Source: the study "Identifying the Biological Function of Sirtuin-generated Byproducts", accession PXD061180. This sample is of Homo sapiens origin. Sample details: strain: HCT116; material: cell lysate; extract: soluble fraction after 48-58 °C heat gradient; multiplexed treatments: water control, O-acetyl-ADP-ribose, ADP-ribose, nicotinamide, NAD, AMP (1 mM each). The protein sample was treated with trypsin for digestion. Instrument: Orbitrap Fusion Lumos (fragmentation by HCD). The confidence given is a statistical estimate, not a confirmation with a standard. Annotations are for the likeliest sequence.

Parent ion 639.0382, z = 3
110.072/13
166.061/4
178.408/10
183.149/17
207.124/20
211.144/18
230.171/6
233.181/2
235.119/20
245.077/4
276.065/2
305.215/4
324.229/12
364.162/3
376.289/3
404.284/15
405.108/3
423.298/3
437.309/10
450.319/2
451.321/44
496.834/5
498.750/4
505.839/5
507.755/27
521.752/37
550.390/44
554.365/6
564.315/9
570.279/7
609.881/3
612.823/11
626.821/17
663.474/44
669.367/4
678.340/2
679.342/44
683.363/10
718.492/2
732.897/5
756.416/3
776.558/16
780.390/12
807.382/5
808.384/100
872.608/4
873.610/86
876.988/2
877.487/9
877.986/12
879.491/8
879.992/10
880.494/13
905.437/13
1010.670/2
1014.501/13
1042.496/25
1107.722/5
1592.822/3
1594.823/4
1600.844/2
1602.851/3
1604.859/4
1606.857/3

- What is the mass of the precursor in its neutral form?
  Result 1914.093 Da; calc: (m/z − 1.00728) × 3.

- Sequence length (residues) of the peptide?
  Peptide length = 11 residues.

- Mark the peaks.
  m/z 451.321: y1 +K(+304.21)
m/z 550.390: y2 +V
m/z 663.474: y3 +L
m/z 776.558: y4 +L
m/z 873.610: y5 +P
m/z 437.309: y5++
m/z 1010.670: y6 +H
m/z 505.839: y6++
m/z 1107.722: y7 +P
m/z 554.365: y7++
m/z 756.416: y10++ +C(+57.02)DE
m/z 404.284: b1 +(+304.21)-V
m/z 564.315: b2 +C(+57.02)
m/z 679.342: b3 +D
m/z 808.384: b4 +E
m/z 905.437: b5 +P
m/z 1042.496: b6 +H
m/z 521.752: b6++
m/z 570.279: b7++ +P
m/z 626.821: b8++ +L
m/z 683.363: b9++ +L
m/z 732.897: b10++ +V
m/z 609.881: y8-H2O++
m/z 376.289: a1
m/z 780.390: a4
m/z 1014.501: a6
m/z 183.149: internal PL-CO
m/z 207.124: internal PH-CO
m/z 211.144: internal PL
m/z 235.119: internal PH
m/z 245.077: internal DE
m/z 276.065: internal C(+57.02)D
m/z 324.229: internal PLL
m/z 364.162: internal EPH
m/z 405.108: internal C(+57.02)DE
m/z 423.298: internal PLLV
m/z 110.072: imm H
m/z 305.215: tag ion

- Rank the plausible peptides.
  {"(+304.21)-VC(+57.02)DEPHPLLVK(+304.21)": "99%"}

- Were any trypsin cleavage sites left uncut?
  No missed sites.

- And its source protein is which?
  Replication factor C subunit 2 (RFC2, P35250), residues 254 to 264.